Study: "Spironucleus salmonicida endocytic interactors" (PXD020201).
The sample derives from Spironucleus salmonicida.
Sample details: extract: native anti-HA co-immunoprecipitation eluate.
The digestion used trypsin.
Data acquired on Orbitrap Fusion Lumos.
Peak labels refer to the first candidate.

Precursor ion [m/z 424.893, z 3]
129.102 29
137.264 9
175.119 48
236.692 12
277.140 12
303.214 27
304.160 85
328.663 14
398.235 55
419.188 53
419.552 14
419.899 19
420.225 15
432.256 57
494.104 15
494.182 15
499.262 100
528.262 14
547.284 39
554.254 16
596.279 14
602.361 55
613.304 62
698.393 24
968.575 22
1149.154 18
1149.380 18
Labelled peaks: 175.12: y1 +R, 304.16: y2 +E, 419.19: y3 +D, 547.28: y4 +K, 499.26: b4, 613.30: b5 +N, 596.28: b5-NH3
Top candidate: RINDNLKDER (99%)
PTMs: none; Formula: C51H89N19O19; Theoretical neutral mass: 1271.6582 Da; Source protein: Annexin 10 (SS50377_17349, V6LH54); Protein's organism: Spironucleus salmonicida; Measured neutral mass: 1271.657 Da; Stretches of unproven order: R1-D4